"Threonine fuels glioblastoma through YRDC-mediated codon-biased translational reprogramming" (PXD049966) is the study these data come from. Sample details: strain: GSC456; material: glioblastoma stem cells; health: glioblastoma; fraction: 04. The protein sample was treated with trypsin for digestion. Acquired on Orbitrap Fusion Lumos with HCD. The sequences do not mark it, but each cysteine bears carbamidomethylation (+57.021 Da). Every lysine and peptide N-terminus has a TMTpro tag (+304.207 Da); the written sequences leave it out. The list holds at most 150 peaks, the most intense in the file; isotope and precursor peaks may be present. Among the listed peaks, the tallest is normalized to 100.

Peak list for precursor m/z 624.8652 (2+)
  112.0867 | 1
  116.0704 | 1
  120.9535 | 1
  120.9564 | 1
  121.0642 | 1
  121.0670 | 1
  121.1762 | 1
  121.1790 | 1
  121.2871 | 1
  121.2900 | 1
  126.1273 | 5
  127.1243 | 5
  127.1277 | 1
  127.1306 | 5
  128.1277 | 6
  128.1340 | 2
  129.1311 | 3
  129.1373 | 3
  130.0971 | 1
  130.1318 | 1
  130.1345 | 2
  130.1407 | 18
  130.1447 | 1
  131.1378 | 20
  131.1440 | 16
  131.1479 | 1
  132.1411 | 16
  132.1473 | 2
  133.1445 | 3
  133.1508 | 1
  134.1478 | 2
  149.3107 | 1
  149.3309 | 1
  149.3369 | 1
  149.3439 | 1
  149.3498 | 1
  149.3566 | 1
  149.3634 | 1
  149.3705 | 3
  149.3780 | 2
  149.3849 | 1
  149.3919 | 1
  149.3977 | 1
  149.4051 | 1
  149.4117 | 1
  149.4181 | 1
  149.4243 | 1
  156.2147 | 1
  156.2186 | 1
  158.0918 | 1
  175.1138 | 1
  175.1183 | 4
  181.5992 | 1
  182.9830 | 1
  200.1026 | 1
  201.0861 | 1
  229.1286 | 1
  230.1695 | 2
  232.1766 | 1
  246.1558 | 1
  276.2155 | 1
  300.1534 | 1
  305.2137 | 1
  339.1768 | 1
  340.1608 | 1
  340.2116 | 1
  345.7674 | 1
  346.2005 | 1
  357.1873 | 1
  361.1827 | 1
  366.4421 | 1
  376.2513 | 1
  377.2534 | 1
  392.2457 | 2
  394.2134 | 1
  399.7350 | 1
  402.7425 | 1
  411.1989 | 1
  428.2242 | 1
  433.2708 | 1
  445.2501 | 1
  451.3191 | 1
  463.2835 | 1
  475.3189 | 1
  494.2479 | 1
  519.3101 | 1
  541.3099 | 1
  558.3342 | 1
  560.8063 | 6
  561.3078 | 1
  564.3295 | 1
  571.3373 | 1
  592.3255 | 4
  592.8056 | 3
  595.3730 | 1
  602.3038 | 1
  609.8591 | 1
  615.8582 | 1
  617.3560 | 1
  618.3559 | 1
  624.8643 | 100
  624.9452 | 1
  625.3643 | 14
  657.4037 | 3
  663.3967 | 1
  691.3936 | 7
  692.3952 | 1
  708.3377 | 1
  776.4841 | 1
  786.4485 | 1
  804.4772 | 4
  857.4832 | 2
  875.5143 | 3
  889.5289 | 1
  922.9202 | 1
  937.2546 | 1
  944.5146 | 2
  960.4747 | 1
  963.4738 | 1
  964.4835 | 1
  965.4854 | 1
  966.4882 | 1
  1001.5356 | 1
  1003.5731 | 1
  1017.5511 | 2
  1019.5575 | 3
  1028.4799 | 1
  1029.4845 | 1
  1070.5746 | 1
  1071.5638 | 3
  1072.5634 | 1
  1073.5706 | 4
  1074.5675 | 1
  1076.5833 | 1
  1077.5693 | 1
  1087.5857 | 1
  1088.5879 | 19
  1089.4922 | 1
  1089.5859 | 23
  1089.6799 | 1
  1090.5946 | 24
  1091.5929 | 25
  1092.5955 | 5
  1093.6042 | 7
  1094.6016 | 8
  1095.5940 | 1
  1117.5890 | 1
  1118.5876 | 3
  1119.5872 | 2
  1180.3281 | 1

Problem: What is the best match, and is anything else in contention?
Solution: SAEVIAQAR
Match probability: 99%

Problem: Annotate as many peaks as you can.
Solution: 175.1183 [y1]; 246.1558 [y2]; 445.2501 [y4]; 558.3342 [y5]; 657.4037 [y6]; 786.4485 [y7]; 857.4832 [y8]; 392.2457 [b1]; 463.2835 [b2]; 592.3255 [b3]; 691.3936 [b4]; 804.4772 [b5]; 875.5143 [b6]; 1003.5731 [b7]; 158.0918 [y1-NH3]; 229.1286 [y2-NH3]; 357.1873 [y3-NH3]; 428.2242 [y4-NH3]; 541.3099 [y5-NH3]; 564.3295 [a3]; 663.3967 [a4]; 776.4841 [a5]; 615.8582 [prec-H2O(2+)]; 624.8643 [prec(2+)]; 112.0867 [imm R-NH3]; 305.2137 [intact tag]; 126.1273 [reporter]; 127.1243 [reporter]; 127.1277 [reporter]; 127.1306 [reporter]; 128.1277 [reporter]; 128.1340 [reporter]; 129.1311 [reporter]; 129.1373 [reporter]; 130.1318 [reporter]; 130.1345 [reporter]; 130.1407 [reporter]; 130.1447 [reporter]; 131.1378 [reporter]; 131.1440 [reporter]; 131.1479 [reporter]; 132.1411 [reporter]; 132.1473 [reporter]; 133.1445 [reporter]; 133.1508 [reporter]; 134.1478 [reporter]; 625.3643 [prec(2+) iso1]; 692.3952 [b4 iso1]

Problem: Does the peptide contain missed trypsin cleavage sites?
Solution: The peptide contains none.